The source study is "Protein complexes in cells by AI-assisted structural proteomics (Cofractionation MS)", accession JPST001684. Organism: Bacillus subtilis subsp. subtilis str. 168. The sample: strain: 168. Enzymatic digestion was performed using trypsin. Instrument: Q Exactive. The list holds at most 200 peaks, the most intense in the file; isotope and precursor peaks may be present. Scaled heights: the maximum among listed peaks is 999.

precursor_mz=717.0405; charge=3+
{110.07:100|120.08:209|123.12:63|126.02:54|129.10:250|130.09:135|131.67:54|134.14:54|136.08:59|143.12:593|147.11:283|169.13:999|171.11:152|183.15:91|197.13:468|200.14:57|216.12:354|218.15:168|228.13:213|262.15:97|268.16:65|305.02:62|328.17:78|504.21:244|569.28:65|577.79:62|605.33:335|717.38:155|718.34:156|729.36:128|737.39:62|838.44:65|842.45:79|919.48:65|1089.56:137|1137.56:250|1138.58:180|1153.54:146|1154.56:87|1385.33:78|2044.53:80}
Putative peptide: GLPVM(ox)SAINLPAMTKDEFAK (90%)
Mods: oxidation on M5
Monoisotopic mass: 2148.0959 Da
Error: +1.8 ppm
Explained intensity: 33%
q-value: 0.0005
Source protein: D-3-phosphoglycerate dehydrogenase (serA, P35136)
Protein positions: 302-321
Protein's organism: Bacillus subtilis
Order not shown by the fragments: G1-L2, V4-L10, P11-M13, K15-F18
Labelled peaks:
- a2, 143.12
- y1, 147.11
- y10, 1137.56
- y1-H2O, 129.10
- F immonium, 120.08
- y2, 218.15
- b2, 171.11
- y1-NH3, 130.09
- y7, 838.44
- y10 2+, 569.28
- b3, 268.16
- y6, 737.39
- y2-H2O, 200.14